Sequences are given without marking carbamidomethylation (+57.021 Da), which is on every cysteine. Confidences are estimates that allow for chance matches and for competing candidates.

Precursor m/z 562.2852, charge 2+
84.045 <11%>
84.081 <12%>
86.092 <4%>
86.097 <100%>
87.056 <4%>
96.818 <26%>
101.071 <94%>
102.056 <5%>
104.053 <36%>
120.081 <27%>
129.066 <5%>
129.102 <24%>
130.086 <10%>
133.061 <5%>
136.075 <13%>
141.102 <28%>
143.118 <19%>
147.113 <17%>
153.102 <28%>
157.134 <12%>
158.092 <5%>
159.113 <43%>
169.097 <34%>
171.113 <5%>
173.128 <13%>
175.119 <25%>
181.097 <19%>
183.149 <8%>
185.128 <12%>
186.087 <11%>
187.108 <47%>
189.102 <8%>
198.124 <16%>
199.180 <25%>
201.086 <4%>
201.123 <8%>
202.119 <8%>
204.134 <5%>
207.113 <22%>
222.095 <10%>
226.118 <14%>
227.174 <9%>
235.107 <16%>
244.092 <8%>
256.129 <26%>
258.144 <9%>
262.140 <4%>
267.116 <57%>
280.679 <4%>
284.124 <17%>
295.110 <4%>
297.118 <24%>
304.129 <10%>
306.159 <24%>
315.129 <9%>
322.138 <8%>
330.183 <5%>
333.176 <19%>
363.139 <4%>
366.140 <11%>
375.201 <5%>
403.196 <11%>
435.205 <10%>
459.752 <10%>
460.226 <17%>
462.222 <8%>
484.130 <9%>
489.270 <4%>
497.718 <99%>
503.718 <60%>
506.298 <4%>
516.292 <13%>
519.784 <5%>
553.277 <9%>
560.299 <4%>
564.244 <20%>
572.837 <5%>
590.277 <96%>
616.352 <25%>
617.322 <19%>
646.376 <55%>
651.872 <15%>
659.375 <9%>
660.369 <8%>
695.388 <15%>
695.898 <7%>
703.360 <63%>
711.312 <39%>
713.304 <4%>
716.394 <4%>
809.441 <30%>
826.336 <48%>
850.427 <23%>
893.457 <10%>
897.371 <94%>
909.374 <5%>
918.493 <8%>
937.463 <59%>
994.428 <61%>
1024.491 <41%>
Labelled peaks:
- y1+ +K, 147.113
- y2+ +D, 262.140
- y3+ +A, 333.176
- y4+ +E, 462.222
- y6+ +GA, 590.277
- y7+ +L, 703.360
- y8+ +F, 850.427
- y9+ +S, 937.463
- y10+ +S, 1024.491
- b2+ +VS, 187.108
- y1-H2O+, 129.102
- y1-NH3+, 130.086
- y9-H2O++, 460.226
- b2-H2O+, 169.097
- b3-H2O+, 256.129
- b4-H2O+, 403.196
- a2+, 159.113
- precursor-H2O++, 553.277
- int(SSF-H2O), 304.129
- int(SSF), 322.138
- immonium E-H2O, 84.045
- immonium K-NH3, 84.081
- immonium L/I, 86.097
- immonium E, 102.056
- immonium F, 120.081
Candidates: {"VSSFLGAEADK": "very strong"}
Calculated monoisotopic mass: 1122.5557 Da
Precursor mass error: +0.1 ppm
Matched intensity: 34%

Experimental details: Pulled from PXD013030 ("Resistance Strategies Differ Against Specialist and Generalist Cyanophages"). Sample details: organism: Synechococcus; treatment: cyanophage infection. Proteins were proteolysed with trypsin. The instrument was Q Exactive, and the fragmentation method was HCD.